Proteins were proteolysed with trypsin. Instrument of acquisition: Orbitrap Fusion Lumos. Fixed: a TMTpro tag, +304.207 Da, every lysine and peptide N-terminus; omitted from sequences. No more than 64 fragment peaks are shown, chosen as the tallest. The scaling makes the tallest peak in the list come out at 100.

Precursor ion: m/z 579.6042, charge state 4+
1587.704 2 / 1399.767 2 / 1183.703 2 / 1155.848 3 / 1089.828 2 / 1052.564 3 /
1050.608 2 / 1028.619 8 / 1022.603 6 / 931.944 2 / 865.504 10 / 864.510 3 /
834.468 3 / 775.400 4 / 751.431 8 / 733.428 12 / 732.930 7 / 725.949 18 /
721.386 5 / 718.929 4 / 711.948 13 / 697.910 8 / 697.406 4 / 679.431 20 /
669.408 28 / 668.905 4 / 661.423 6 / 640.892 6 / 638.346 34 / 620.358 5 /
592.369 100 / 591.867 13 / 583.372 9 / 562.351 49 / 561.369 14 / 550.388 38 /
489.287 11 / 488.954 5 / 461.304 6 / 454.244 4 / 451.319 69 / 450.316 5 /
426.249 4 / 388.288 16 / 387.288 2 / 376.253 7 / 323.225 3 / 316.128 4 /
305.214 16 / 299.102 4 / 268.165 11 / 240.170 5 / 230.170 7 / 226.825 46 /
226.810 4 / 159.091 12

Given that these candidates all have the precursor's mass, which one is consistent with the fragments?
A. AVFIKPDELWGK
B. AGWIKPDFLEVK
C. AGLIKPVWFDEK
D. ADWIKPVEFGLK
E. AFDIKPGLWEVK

The answer is AFDIKPGLWEVK, option E. b and y ions that find a matching peak: 2 for A, 4 for B, 2 for C, 2 for D and 11 for E.

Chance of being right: 99%
Fragment ions:
159.091 → immonium W
268.165 → internal-PGL
305.214 → intact tag
316.128 → internal-WE
376.253 → b(1)
451.319 → y(1)
454.244 → internal-PGLW
550.388 → y(2)
592.369 → b(5)++
638.346 → b(3)
640.892 → b(6)++
661.423 → y(3)-H2O
669.408 → b(7)++
679.431 → y(3)
725.949 → b(8)++
751.431 → b(4)
865.504 → y(4)